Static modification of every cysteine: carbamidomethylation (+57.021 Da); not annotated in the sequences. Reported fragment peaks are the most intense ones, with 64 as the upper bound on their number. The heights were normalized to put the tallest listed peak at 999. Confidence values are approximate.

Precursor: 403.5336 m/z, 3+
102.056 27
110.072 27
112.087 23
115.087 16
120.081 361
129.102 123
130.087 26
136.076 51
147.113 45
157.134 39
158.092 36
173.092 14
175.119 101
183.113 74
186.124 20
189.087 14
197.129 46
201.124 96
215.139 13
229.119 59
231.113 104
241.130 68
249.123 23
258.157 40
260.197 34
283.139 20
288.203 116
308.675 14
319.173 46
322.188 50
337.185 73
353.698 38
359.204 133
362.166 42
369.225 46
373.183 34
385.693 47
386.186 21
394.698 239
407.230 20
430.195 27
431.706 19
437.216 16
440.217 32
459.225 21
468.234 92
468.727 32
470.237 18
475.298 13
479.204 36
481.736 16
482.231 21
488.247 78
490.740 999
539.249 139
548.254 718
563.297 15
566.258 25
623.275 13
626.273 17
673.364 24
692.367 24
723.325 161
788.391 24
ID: LDTRPFCSGR 0.99
Mods: only the fixed ones
Formula: C50H81N17O16S
Monoisotopic mass: 1207.5768 Da
Error: +1.8 ppm
Matched intensity: 60%
Bond coverage: 8 of 9
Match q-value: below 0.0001
Protein match: Tenascin (Tnc, Q80YX1)
Protein positions: 155-164
Species: Mus musculus
Neutral mass: 1207.579 Da
Order taken from the database: S8-G9
Labelled peaks: {"175.119": "y1", "319.173": "y3", "479.204": "y4", "626.273": "y5", "723.325": "y6", "362.166": "y6++", "440.217": "y7++", "490.740": "y8++", "548.254": "y9++", "229.119": "b2", "158.092": "y1-NH3", "431.706": "y7-NH3++", "481.736": "y8-H2O++", "482.231": "y8-NH3++", "539.249": "y9-H2O++", "201.124": "a2", "258.157": "int(TR)", "373.183": "int(DTR)", "470.237": "int(DTRP)", "112.087": "Imm-R-NH3", "120.081": "Imm-F"}

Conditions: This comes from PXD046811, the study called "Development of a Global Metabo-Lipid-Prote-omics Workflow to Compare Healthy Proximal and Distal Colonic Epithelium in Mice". Sample origin: Mus musculus. Conditions of this sample: genotype: wild type; health: healthy. The digesting enzyme was trypsin. The peptide ions were fragmented by HCD; the mass spectrometer was Q Exactive HF-X.